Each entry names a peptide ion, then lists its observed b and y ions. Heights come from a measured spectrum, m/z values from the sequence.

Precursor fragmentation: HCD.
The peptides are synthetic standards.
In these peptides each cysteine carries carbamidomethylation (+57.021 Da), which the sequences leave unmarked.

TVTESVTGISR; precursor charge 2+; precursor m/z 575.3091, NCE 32
175.12 7 y1+
201.12 27 b2+
262.15 5 y2+
302.17 5 b3+
375.24 2 y3+
432.26 12 y4+
518.25 1 b5+
533.30 29 y5+
632.37 15 y6+
719.40 54 y7+
848.45 25 y8+
949.49 100 y9+

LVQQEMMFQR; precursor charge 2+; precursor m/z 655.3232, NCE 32
175.12 35 y1+
213.16 38 b2+
303.18 24 y2+
341.22 17 b3+
450.25 53 y3+
469.28 3 b4+
581.29 61 y4+
598.32 5 b5+
598.78 4 y9++
712.33 68 y5+
841.37 81 y6+
969.43 100 y7+
1097.49 87 y8+
1196.56 9 y9+

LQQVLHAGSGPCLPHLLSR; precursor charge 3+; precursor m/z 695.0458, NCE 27
175.12 7 y1+
242.15 39 b2+
262.15 7 y2+
313.19 6 y5++
361.72 48 y6++
370.21 19 b3+
375.24 8 y3+
418.26 4 y7++
469.28 16 b4+
488.32 10 y4+
496.27 3 b10++
544.80 3 b11++
546.80 17 y9++
575.31 12 y10++
618.83 4 y11++
624.81 16 b12++
625.38 8 y5+
647.34 24 y12++
681.35 14 b13++
682.86 28 y13++
719.42 13 b6+
722.43 100 y6+
751.39 60 y14++
790.46 11 b7+
798.41 10 b15++
807.93 44 y15++
835.51 7 y7+
854.95 4 b16++
857.46 25 y16++
911.49 3 b17++
921.49 58 y17++
934.51 5 b9+
985.52 7 y18++
991.53 10 b10+
995.55 4 y8+
1092.60 5 y9+
1149.62 3 y10+
1236.65 2 y11+
1248.62 5 b12+
1293.67 5 y12+
1361.70 12 b13+
1364.71 5 y13+

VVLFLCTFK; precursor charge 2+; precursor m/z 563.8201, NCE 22
147.11 1 y1+
199.14 54 b2+
294.18 1 y2+
312.23 13 b3+
395.23 2 y3+
459.30 3 b4+
464.75 24 y7++
514.29 3 y8++
555.26 7 y4+
572.38 2 b5+
668.34 18 y5+
815.41 37 y6+
928.50 100 y7+
1027.56 6 y8+

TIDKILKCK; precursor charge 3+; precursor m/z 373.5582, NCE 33
147.11 43 y1+
215.14 23 b2+
307.14 100 y2+
330.17 7 b3+
435.24 5 y3+
452.77 4 y7++
458.26 21 b4+
548.32 8 y4+
571.34 23 b5+
661.41 18 y5+
684.43 5 b6+

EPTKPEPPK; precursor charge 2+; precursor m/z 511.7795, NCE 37
147.11 9 y1+
227.10 11 b2+
244.17 41 y2+
341.22 100 y3+
447.26 7 y8++
456.25 2 b4+
470.26 2 y4+
553.30 3 b5+
567.31 22 y5+
682.34 1 b6+
695.41 5 y6+
796.46 7 y7+
876.45 3 b8+

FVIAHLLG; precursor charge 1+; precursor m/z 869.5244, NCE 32
247.14 23 b2+
302.21 2 y3+
360.23 23 b3+
431.27 16 b4+
439.27 39 y4+
510.30 14 y5+
568.32 94 b5+
623.39 6 y6+
681.41 100 b6+
794.49 26 b7+

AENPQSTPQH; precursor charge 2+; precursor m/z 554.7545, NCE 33
156.08 46 y1+
201.09 56 b2+
315.13 18 b3+
381.19 95 y3+
397.69 100 y7++
454.71 16 y8++
482.24 15 y4+
569.27 49 y5+
697.33 17 y6+
794.38 97 y7+
908.42 22 y8+

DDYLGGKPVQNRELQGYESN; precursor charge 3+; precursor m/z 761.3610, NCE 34
133.06 100 y1+
220.09 63 y2+
231.06 21 b2+
349.14 6 y3+
394.12 59 b3+
507.21 8 b4+
512.20 1 y4+
564.23 5 b5+
621.25 5 b6+
672.34 4 b12++
736.86 5 b13++
749.35 2 b7+
793.40 5 b14++
857.43 6 b15++
885.94 14 b16++
888.44 3 y16++
944.98 4 y17++
945.47 4 b9+
967.47 6 b17++
1032.00 7 b18++
1075.51 2 b19++